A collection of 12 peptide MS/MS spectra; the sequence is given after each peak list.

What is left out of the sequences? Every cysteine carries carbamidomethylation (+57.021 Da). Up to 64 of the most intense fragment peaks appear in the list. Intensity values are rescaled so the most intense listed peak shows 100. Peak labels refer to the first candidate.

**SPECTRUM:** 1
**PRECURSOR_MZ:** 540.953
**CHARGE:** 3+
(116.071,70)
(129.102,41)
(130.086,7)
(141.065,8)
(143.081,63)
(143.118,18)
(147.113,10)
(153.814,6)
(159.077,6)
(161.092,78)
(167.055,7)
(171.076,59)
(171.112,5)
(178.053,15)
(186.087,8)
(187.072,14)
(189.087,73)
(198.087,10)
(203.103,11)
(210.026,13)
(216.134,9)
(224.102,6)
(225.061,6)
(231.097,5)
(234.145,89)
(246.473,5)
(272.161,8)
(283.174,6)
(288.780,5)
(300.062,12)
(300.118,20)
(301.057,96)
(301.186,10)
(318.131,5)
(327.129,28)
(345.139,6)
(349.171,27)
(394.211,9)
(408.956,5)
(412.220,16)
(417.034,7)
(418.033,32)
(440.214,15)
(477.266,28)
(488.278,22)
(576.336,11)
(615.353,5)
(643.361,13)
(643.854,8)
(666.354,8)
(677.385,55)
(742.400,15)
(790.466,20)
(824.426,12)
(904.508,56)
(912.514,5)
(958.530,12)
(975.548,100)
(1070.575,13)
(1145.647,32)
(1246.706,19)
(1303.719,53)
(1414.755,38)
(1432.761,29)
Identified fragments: y1 +K 147.113; y2 +S 234.145; y3 +D 349.171; y4 +K 477.266; y5 +V 576.336; y6 +T 677.385; y7 +L 790.466; y8 +N 904.508; y9 +A 975.548; y9++ 488.278; y11 +GI 1145.647; y12 +T 1246.706; y13 +G 1303.719; y14 +E 1432.761; b2 +ST 189.087; b3 +E 318.131; y1-H2O 129.102; y1-NH3 130.086; y2-H2O 216.134; y9-NH3 958.530; y13-H2O++ 643.361; y13-NH3++ 643.854; y14-H2O 1414.755; b2-H2O 171.076; b3-H2O 300.118; a2 161.092; int(GT-H2O) 141.065; int(GI-CO) 143.118; int(GT) 159.077; int(GI) 171.112; int(AN) 186.087; int(EG) 187.072; int(TE-CO) 203.103; int(TE) 231.097; int(TGI) 272.161; int(EGTG) 345.139
Best match: STEGTGIANLTVKDSK
Probability correct: 99%
Competing matches: none
Chemical formula: C67H117N19O27
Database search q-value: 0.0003
Protein: YceI-like domain-containing protein (SAMN05444388_101122, A0A1M5FVA0)
Position in protein: 50-65
Observed mass: 1619.837 Da

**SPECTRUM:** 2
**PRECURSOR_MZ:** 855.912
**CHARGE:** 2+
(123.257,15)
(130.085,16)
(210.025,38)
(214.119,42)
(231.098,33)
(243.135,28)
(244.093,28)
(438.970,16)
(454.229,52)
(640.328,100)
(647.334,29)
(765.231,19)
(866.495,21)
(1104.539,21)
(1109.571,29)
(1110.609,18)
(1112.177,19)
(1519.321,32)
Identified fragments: y4 454.229; y6 +SV 640.328; y8 +LI 866.495; y10 +NE 1109.571; b2 +TE 231.098; y1-NH3 130.085; int(EL) 243.135; int(EN) 244.093
Best match: TENEQNELISVSGYK
Probability correct: 90%
Competing matches: none
Chemical formula: C72H115N19O29
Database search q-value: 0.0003
Protein: Antitoxin component YwqK of the YwqJK toxin-antitoxin module (SAMN05444388_10951, A0A1M5RYM3)
Position in protein: 390-404
Observed mass: 1709.809 Da

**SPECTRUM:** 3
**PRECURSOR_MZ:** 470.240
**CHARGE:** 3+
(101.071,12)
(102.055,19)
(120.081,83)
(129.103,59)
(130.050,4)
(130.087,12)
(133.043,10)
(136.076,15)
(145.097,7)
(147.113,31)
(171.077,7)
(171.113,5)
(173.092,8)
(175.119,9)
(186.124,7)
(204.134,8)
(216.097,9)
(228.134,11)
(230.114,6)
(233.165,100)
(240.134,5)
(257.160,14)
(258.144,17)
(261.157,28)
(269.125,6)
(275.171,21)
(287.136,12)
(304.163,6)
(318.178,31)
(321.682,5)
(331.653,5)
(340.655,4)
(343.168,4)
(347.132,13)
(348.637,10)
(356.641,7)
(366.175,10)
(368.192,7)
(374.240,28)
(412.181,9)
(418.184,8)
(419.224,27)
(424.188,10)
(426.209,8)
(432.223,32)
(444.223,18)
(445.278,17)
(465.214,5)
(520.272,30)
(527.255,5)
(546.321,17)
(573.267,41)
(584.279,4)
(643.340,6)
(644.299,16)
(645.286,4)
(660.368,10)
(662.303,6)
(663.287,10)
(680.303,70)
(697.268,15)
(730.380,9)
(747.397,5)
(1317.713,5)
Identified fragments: y1 +K 147.113; y2 +Q 275.171; y3 +V 374.240; y4 +A 445.278; y5 +T 546.321; y6 +N 660.368; y7 +S 747.397; y1-H2O 129.103; y1-NH3 130.087; y2-H2O 257.160; y2-NH3 258.144; y6-NH3 643.340; y6-H2O++ 321.682; y7-NH3 730.380; b4-H2O 444.223; b5-H2O 573.267; b5-H2O++ 287.136; b6-H2O 644.299; b6-NH3 645.286; b7-H2O++ 366.175; a1 102.055; imm. Q 101.071; imm. F 120.081
Best match: EGKFEASNTAVQK
Probability correct: 99%
Competing matches: none
Chemical formula: C60H97N17O22
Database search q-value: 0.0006
Observed mass: 1407.698 Da

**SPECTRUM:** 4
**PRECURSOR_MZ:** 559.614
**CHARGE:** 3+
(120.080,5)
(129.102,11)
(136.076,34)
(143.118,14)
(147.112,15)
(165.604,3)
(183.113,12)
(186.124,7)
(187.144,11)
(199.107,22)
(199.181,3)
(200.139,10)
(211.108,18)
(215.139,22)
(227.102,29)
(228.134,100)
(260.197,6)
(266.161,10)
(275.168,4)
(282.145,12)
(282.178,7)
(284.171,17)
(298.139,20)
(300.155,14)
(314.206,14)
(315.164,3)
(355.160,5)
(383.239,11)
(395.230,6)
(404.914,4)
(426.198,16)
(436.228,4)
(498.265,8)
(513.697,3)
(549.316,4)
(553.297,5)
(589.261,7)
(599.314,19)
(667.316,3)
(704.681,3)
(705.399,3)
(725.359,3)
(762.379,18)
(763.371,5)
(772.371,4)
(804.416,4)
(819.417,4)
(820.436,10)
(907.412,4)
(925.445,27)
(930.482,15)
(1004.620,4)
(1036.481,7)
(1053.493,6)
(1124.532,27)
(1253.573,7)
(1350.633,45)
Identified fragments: y1 +K 147.112; y2 +H 284.171; y3 +V 383.239; y4 +D 498.265; y5 +T 599.314; y6 +Y 762.379; y7 +Y 925.445; y8 +Q 1053.493; y9 +A 1124.532; y10 +E 1253.573; y11 +P 1350.633; y12++ +V 725.359; b2 +LN 228.134; b5 +VPE 553.297; y1-H2O 129.102; y2-H2O 266.161; y8-NH3 1036.481; b2-NH3 211.108; a2 200.139; int(PE-CO) 199.107; int(PE) 227.102; int(PEA) 298.139; int(PEAQ) 426.198; int(PEAQY) 589.261; imm. Y 136.076
Best match: LNVPEAQYYTDVHK
Probability correct: 99%
Competing matches: none
Chemical formula: C76H113N19O24
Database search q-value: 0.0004
Protein: S1/P1 Nuclease (SAMN05444388_110104, A0A1M5SRC4)
Position in protein: 184-197
Observed mass: 1675.820 Da

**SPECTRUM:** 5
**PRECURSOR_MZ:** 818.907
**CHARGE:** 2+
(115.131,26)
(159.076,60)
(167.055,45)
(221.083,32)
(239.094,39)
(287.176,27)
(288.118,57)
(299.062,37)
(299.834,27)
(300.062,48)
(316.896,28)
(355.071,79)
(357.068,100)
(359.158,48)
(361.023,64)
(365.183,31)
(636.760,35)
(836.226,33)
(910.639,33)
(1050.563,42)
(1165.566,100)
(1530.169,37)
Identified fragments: y10 1050.563; y11 +D 1165.566; b2 +SA 159.076; b3 +E 288.118; b4 +A 359.158
Best match: SAEALDLGYLGDADVK
Probability correct: 90%
Competing matches: none
Chemical formula: C71H113N17O27
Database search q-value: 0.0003
Protein: beta-lactamase (blaJOHN-1, Q8RMB8)
Position in protein: 182-197
Observed mass: 1635.799 Da

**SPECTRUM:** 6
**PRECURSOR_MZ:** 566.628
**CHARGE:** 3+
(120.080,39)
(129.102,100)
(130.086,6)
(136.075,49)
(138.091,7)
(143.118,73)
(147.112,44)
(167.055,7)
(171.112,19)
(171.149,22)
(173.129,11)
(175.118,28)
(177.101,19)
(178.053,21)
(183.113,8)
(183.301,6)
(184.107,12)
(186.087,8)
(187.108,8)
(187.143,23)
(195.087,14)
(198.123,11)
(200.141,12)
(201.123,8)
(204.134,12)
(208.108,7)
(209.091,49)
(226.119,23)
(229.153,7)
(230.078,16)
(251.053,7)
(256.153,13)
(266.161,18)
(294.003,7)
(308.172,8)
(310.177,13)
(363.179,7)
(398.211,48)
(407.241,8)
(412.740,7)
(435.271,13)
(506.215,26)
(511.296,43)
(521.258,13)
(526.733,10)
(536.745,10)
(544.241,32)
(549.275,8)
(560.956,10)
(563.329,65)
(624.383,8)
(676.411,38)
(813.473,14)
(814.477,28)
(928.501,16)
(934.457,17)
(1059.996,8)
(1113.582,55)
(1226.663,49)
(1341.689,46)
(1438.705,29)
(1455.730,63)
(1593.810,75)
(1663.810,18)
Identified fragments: y1 +R 175.118; y3 +FL 435.271; y4 +Q 563.329; y5 +I 676.411; y6 +H 813.473; y6++ 407.241; y7 +D 928.501; y9 +GQ 1113.582; y10 +L 1226.663; y11 +D 1341.689; y12 +N 1455.730; y12-NH3 1438.705; b2-NH3 226.119; precursor-NH3+++ 560.956; imm. F 120.080
Best match: NKNDLGQDHIQFLR
Probability correct: 99%
Competing matches: none
Chemical formula: C73H116N24O23
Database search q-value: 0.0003
Protein: WG containing repeat-containing protein (SAMN05444388_101354, A0A1M5GCL4)
Position in protein: 330-343
Observed mass: 1696.862 Da

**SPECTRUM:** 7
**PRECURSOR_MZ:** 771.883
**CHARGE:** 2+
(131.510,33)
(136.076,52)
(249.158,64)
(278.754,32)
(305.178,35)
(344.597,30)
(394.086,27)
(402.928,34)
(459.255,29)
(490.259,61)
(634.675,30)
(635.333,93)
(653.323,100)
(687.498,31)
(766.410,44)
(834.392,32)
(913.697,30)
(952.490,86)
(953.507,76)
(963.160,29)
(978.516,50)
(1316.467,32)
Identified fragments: y3 +TGK 305.178; y5 +GQ 490.259; y6 +Y 653.323; y7 +L 766.410; y8 +W 952.490; imm. Y 136.076
Best match: IDTNFWLYGQTGK
Probability correct: 90%
Competing matches: none
Chemical formula: C72H103N17O21
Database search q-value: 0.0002
Protein: Alginate export (SAMN05444388_102158, A0A1M5ILD4)
Position in protein: 230-242
Observed mass: 1541.751 Da

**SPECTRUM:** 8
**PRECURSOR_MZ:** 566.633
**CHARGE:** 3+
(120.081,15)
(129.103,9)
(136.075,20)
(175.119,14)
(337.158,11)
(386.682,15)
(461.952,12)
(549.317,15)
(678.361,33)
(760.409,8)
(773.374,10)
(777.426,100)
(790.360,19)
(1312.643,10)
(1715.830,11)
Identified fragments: y1 +R 175.119; y4 +NLF 549.317; y5 +E 678.361; y6 +V 777.426; y6-NH3 760.409; b7-H2O 790.360; imm. F 120.081; imm. Y 136.075
Best match: EGKYTQTIVENLFR
Probability correct: 90%
Competing matches: none
Chemical formula: C76H120N20O24
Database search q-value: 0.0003
Protein: DUF4292 domain-containing protein (SAMN05444388_101880, A0A1M5HJ96)
Position in protein: 149-162
Observed mass: 1696.877 Da

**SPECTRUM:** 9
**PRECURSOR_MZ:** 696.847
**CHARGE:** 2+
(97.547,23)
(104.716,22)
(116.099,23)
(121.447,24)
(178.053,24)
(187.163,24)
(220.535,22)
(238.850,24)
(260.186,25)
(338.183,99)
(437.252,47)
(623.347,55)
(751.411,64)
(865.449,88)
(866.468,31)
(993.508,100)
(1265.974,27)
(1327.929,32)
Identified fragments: y5 623.347; y6 +Q 751.411; y7 +N 865.449
Best match: NTTPNNQTIYAR
Probability correct: 90%
Competing matches: none
Chemical formula: C58H93N19O21
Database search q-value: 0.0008
Protein: Gliding motility-associated C-terminal domain-containing protein (SAMN05444388_102510, A0A1M5JFP3)
Position in protein: 523-534
Observed mass: 1391.679 Da

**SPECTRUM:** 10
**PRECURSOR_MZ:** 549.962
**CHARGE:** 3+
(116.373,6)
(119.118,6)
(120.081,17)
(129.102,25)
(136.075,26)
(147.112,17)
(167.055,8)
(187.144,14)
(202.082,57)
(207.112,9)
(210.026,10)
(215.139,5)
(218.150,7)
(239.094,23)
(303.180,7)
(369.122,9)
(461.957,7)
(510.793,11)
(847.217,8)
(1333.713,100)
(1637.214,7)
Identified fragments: y1 +K 147.112; y2 +A 218.150; y8++ 510.793; y11 +PTD 1333.713; b2 +SN 202.082; y1-H2O 129.102; imm. Y 136.075
Best match: SNLPTDIRLEQYAK
Probability correct: 90%
Competing matches: none
Chemical formula: C72H118N20O24
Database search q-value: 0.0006
Protein: Candidate alpha-L-fucosidase Glycoside hydrolase family 95 (Fjoh_3112, A5FF87)
Position in protein: 337-350
Observed mass: 1646.864 Da

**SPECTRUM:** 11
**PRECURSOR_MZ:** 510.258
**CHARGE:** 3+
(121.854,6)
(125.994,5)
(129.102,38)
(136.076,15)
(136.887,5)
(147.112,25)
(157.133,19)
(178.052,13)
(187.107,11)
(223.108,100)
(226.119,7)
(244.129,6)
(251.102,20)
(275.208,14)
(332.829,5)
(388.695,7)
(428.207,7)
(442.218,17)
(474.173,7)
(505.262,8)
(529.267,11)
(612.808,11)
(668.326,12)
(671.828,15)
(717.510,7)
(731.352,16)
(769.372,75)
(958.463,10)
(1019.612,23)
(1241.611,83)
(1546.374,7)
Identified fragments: y1 +K 147.112; y8 958.463; y9++ +V 529.267; y11 +PS 1241.611; y12++ +T 671.828; b2 +VS 187.107; y1-H2O 129.102
Best match: VSTPSVEENKSHSK
Probability correct: 90%
Competing matches: none
Chemical formula: C63H105N19O25
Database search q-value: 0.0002
Protein: Dipeptidyl aminopeptidase/acylaminoacyl peptidase (SAMN05444388_111135, A0A1M5THK4)
Position in protein: 49-62
Observed mass: 1527.752 Da

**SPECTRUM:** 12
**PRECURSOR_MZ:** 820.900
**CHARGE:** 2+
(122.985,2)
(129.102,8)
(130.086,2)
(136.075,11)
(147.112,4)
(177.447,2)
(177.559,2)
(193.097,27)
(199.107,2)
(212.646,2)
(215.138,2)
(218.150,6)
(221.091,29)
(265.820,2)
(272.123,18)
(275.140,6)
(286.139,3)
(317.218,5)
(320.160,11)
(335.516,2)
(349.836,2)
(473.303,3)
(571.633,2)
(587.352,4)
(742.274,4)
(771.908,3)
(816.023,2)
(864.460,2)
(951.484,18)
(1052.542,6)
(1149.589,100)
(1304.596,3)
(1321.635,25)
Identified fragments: y1 +K 147.112; y2 +A 218.150; y3 +V 317.218; y5 +GV 473.303; y6 +N 587.352; y8 +NY 864.460; y9 +S 951.484; y10 +T 1052.542; y11 +P 1149.589; y13 +GD 1321.635; b2 +GY 221.091; b3 +V 320.160; y1-H2O 129.102; y1-NH3 130.086; y13-NH3 1304.596; a2 193.097; int(PT) 199.107; int(VGD) 272.123; int(PTS) 286.139; imm. Y 136.075
Best match: GYVGDPTSNYNGVVAK
Probability correct: 99%
Competing matches: none
Chemical formula: C72H109N19O25
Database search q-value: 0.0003
Observed mass: 1639.785 Da

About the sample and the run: Sample origin: Flavobacterium johnsoniae. The study asks which PorP/SprF-like shuttle proteins recognize Type B C-terminal domains (CTDs) of type IX secretion substrates in Flavobacterium johnsoniae. Strains producing sfGFP fused to various CTDs, or periplasmic sfGFP as a control, were cross-linked and anti-GFP pull-downs were analysed by label-free quantitative proteomics, with three biological replicates each injected three times. The protease here was trypsin. Run on Q Exactive Plus. Where isotope peaks gave a fragment's charge, it was converted to its singly charged m/z.